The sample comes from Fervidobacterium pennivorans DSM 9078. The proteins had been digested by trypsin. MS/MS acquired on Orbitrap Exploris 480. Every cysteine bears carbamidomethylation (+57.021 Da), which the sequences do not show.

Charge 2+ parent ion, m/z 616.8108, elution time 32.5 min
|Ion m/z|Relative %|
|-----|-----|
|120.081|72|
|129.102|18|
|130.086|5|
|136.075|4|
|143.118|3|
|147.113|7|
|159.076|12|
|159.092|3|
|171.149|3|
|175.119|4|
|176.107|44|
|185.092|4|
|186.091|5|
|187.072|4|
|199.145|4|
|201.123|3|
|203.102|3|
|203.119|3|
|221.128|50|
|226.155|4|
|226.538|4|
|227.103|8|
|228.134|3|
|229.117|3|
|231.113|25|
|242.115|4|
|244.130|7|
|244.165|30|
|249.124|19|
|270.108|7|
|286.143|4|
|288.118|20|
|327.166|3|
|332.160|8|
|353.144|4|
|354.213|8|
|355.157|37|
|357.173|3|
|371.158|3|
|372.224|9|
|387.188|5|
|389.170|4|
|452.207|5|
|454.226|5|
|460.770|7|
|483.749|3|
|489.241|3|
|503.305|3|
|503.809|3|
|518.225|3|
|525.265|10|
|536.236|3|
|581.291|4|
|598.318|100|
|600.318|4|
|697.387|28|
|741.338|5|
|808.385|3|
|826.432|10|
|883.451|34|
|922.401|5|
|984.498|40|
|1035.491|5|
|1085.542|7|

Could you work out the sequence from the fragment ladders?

A precursor at m/z 616.8108 with charge 2+ means a neutral mass of 1231.607 Da.

Reading the y ions from the C-terminus, with water plus a proton (19.018) as the start:
y1 147.113: +128.095 = K
y2 244.165: +97.052 = P
y3 372.224: +128.059 = Q
y5 598.318: +226.094 = a gap that could be E + P
y6 697.387: +99.069 = V
y7 826.432: +129.045 = maybe E
y8 883.451: +57.019 = G
y9 984.498: +101.047 = T
y10 1085.542: +101.044 = T
Delta mass, final y ion to intact peptide (MH+): 147.07 = F

b fragments, read from the N-terminus, starting with one proton (1.007):
b2 249.124: +248.117 = a gap that could be F + T
b? 536.236: +287.112 = a gap that could be T + W

Putting the steps together: FTTG<129.045>V<226.094>QPK. This is not a full sequence.

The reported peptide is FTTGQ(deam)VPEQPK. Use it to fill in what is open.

- Q(deam): calculated 129.043, observed 129.045
- PE: calculated 226.095, observed 226.094
The whole peptide comes to 1231.608 Da, against 1231.607 measured.

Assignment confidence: 99%
Peak labels: immonium F at 120.081; y1-H2O at 129.102; y1-NH3 at 130.086; y1 at 147.113; internal TG at 159.076; internal TT-H2O at 185.092; internal GQ(deam) at 187.072; internal Q(deam)V-CO at 201.123; internal TT at 203.102; a2 at 221.128; y2-H2O at 226.155; internal PE at 227.103; internal Q(deam)V at 229.117; b2-H2O at 231.113; y2 at 244.165; b2 at 249.124; internal TGQ(deam)-H2O at 270.108; internal TGQ(deam) at 288.118; b3-H2O at 332.160; y3-H2O at 354.213; y3 at 372.224; internal TGQ(deam)V at 387.188; internal VPEQ at 454.226; y9-H2O²⁺ at 483.749; b5-H2O at 518.225; b5 at 536.236; y5-NH3 at 581.291; y5 at 598.318; y6 at 697.387; y7 at 826.432; y8 at 883.451; y9 at 984.498; y10 at 1085.542